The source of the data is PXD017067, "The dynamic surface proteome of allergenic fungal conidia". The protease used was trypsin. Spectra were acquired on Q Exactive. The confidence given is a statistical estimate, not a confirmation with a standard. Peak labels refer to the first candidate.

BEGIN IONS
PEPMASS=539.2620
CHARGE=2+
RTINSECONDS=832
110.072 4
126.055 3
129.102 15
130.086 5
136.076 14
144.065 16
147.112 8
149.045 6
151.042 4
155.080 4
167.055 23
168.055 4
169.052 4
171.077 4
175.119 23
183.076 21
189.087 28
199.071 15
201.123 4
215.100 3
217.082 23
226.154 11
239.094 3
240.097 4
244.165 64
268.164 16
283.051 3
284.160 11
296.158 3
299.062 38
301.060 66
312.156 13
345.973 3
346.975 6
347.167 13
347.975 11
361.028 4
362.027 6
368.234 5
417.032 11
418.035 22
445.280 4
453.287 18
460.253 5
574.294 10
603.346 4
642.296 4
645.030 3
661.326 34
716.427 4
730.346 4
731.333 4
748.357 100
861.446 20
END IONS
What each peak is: {"y1 +R": 175.119, "y3 +GD": 347.167, "y4 +I": 460.253, "y5 +N": 574.294, "y6 +S": 661.326, "y7 +S": 748.357, "y8 +I": 861.446, "b2 +DT": 217.082, "y7-H2O": 730.346, "y7-NH3": 731.333, "b2-H2O": 199.071, "b3-H2O": 312.156, "a2": 189.087}
Candidate sequences: {"DTISSNIGDR": "99%"}
Precursor error: -0.3 ppm | Cleavages seen: 7 of 9 | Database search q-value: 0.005 | From protein: Probable beta-glucosidase L (bglL, Q4WGT3) | Position in protein: 186-195 | Precursor neutral mass: 1076.509 Da | Stretches of unproven order: D1-T2, G8-D9